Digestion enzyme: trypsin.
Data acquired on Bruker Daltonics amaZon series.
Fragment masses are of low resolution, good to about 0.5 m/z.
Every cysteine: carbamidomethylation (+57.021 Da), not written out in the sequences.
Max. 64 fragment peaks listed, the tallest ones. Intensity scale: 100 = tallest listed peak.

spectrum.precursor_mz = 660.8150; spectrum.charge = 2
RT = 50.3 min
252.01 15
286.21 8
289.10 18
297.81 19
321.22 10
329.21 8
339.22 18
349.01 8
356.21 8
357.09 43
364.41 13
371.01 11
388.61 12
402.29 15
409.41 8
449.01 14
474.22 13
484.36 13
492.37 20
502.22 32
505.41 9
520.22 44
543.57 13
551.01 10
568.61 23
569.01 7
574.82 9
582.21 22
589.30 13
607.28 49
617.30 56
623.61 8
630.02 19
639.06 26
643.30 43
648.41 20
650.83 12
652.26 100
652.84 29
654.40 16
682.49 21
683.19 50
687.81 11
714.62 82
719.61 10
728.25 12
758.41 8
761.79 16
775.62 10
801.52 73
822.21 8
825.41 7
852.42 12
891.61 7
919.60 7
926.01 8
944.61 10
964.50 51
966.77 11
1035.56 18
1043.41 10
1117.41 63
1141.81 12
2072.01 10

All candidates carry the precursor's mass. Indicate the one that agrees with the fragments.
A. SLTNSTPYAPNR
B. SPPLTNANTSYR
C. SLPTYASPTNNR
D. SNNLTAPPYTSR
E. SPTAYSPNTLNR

Answer E: SPTAYSPNTLNR. Matched fragment ions of the b and y series: 3 for A, 6 for B, 3 for C, 2 for D and 13 for E.

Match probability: 99%
Fragment assignments: y2 289.10, y3 402.29, y5 617.30, y6 714.62, y7 801.52, y8 964.50, y9 1035.56, y10^2+ 569.01, b3 286.21, b4 357.09, b5 520.22, b6 607.28, b9 919.60, b4-18 339.22, b5-18 502.22, b6-18 589.30, a4 329.21, a5 492.37, a9 891.61, precursor-18^2+ 652.26